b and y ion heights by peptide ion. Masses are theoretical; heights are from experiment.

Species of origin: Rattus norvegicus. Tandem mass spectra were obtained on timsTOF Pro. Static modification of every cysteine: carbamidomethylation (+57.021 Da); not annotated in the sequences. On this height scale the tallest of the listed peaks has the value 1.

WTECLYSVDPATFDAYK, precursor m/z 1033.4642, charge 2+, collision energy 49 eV
381.21:0.900 <y3>;
496.24:0.714 <y4>;
577.21:0.986 <b4>;
643.31:0.829 <y5>;
690.29:0.829 <b5>;
744.36:0.286 <y6>;
853.35:1.000 <b6>;
912.45:0.757 <y8>;
940.39:0.386 <b7>;
1027.47:0.986 <y9>;
1039.46:0.586 <b8>;
1126.54:0.586 <y10>;
1154.48:0.300 <b9>;
1213.57:0.129 <y11>;
1376.64:0.714 <y12>

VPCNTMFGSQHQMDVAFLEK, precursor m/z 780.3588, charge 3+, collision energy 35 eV
357.16:0.415 <b3>;
389.24:0.096 <y3>;
471.20:0.521 <b4>;
476.74:0.617 <y8^2+>;
607.34:0.532 <y5>;
609.30:0.606 <y10^2+>;
630.27:0.638 <b11^2+>;
694.30:0.862 <b12^2+>;
703.29:0.660 <b6>;
706.41:0.553 <y6>;
716.85:0.606 <y12^2+>;
745.36:0.936 <y13^2+>;
759.82:1.000 <b13^2+>;
817.33:0.468 <b14^2+>;
818.89:0.691 <y14^2+>;
866.87:0.532 <b15^2+>;
902.38:0.638 <b16^2+>;
952.48:0.660 <y8>;
975.92:0.638 <b17^2+>;
1071.97:0.596 <y18^2+>;
1080.54:0.394 <y9>;
1120.50:0.766 <y19^2+>;
1122.47:0.713 <b10>

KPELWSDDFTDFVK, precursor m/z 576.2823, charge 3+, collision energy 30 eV
327.68:1.000 <b5^2+>;
355.20:0.636 <b3>;
393.25:0.486 <y3>;
468.28:0.804 <b4>;
508.28:0.252 <y4>;
537.24:0.776 <y9^2+>;
609.32:0.411 <y5>;
654.36:0.093 <b5>;
741.39:0.224 <b6>;
756.39:0.598 <y6>;
856.42:0.084 <b7>;
871.42:0.720 <y7>;
971.45:0.439 <b8>;
1073.48:0.308 <y9>

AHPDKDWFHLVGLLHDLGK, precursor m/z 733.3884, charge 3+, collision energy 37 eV
209.10:0.649 <b2>;
317.22:0.373 <y3>;
432.25:0.124 <y4>;
567.76:0.193 <b9^2+>;
569.30:0.351 <y5>;
601.36:0.258 <y11^2+>;
624.30:0.329 <b10^2+>;
664.30:0.270 <b6>;
673.84:0.161 <b11^2+>;
674.89:0.224 <y12^2+>;
682.39:0.220 <y6>;
702.35:0.286 <b12^2+>;
758.89:0.031 <b13^2+>;
767.93:0.130 <y13^2+>;
795.47:0.165 <y7>;
815.43:0.177 <b14^2+>;
825.44:0.199 <y14^2+>;
850.38:0.102 <b7>;
852.49:0.556 <y8>;
883.96:0.199 <b15^2+>;
889.49:0.143 <y15^2+>;
941.47:0.193 <b16^2+>;
947.00:0.180 <y16^2+>;
951.56:0.261 <y9>;
995.53:1.000 <y17^2+>;
997.45:0.248 <b8>;
998.02:0.047 <b17^2+>;
1026.53:0.236 <b18^2+>;
1064.65:0.196 <y10>;
1201.71:0.124 <y11>;
1247.60:0.152 <b10>;
1649.88:0.084 <y14>

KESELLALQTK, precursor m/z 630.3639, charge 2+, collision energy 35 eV
248.16:0.577 <y2>;
345.18:0.603 <b3>;
489.30:1.000 <y4>;
560.34:0.282 <y5>;
587.30:0.603 <b5>;
700.39:0.744 <b6>;
786.51:0.590 <y7>;
884.51:0.333 <b8>;
915.55:0.705 <y8>;
1012.57:0.782 <b9>;
1131.63:0.705 <y10>

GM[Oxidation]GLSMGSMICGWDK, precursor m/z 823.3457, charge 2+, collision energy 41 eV
262.09:0.839 <b3>;
262.14:0.747 <y2>;
505.24:0.299 <y4>;
593.24:0.598 <b6>;
650.26:0.839 <b7>;
665.27:0.586 <y5>;
737.30:1.000 <b8>;
778.36:0.552 <y6>;
909.40:0.942 <y7>;
996.43:0.563 <y8>;
1053.45:0.609 <y9>;
1184.49:0.425 <y10>;
1271.52:0.644 <y11>

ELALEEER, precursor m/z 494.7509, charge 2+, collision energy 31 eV
433.20:0.482 <y3>;
562.25:0.776 <y4>;
675.33:0.847 <y5>;
685.34:0.718 <b6>;
746.37:1.000 <y6>

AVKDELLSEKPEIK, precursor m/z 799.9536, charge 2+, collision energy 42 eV
260.20:0.471 <y2>;
414.23:1.000 <b4>;
486.29:0.243 <y4>;
543.28:0.346 <b5>;
614.39:0.456 <y5>;
743.43:0.206 <y6>;
769.45:0.316 <b7>;
830.46:0.522 <y7>;
943.55:0.390 <y8>;
1113.61:0.294 <b10>

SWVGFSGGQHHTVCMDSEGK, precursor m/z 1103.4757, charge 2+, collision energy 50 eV
333.18:0.720 <y3>;
420.21:1.000 <y4>;
577.28:0.829 <b5>;
1026.42:0.659 <y9>;
1163.48:0.549 <y10>;
1380.64:0.512 <b13>

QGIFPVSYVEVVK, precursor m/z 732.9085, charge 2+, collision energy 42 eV
299.17:0.902 <b3>;
446.24:0.625 <b4>;
474.29:0.946 <y4>;
736.42:0.438 <y6>;
823.46:0.357 <y7>;
922.52:0.241 <y8>;
1019.58:1.000 <y9>;
1166.65:0.473 <y10>

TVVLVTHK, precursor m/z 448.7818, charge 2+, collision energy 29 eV
284.17:0.452 <y2>;
300.19:0.497 <b3>;
385.22:0.408 <y3>;
484.29:1.000 <y4>;
597.37:0.395 <y5>;
696.44:0.822 <y6>;
795.51:0.299 <y7>

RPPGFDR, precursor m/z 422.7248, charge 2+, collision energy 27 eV
254.16:0.284 <b2>;
408.24:0.153 <b4>;
437.21:0.284 <y3>;
494.24:0.172 <y4>;
555.30:0.271 <b5>;
591.29:0.729 <y5>;
670.33:0.361 <b6>;
688.34:1.000 <y6>